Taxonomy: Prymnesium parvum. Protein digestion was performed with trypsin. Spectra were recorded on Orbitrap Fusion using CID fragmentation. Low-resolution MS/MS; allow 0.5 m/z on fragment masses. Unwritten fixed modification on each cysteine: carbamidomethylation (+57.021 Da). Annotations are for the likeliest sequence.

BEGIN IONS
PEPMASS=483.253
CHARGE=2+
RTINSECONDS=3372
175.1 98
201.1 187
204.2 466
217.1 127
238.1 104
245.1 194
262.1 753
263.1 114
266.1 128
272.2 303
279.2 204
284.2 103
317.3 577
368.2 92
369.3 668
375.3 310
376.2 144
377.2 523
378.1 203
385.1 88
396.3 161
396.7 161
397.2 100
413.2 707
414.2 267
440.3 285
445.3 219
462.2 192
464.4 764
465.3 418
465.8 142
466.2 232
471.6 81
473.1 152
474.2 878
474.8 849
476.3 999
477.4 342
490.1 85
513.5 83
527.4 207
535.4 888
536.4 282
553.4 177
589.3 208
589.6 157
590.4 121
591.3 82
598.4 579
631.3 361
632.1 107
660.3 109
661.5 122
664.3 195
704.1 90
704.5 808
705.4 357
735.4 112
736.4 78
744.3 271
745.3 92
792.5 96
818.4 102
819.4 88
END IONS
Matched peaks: 175.1 y1 | 245.1 b2-NH3 | 262.1 b2 or y2 | 375.3 y3 | 377.2 b3 | 474.2 prec-H2O^2 | 476.3 y4 | 477.4 y4 iso1 | 589.3 y5 | 704.5 y6 or b6 | 818.4 y7
First choice: FNDITLSR 0.99
Elemental formula: C42H68N12O14
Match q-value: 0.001
From protein: CTP synthase (AB1Y20_015170, A0AB34JXR5)
Measured neutral mass: 964.491 Da
Order not shown by the fragments: N2-D3, L6-S7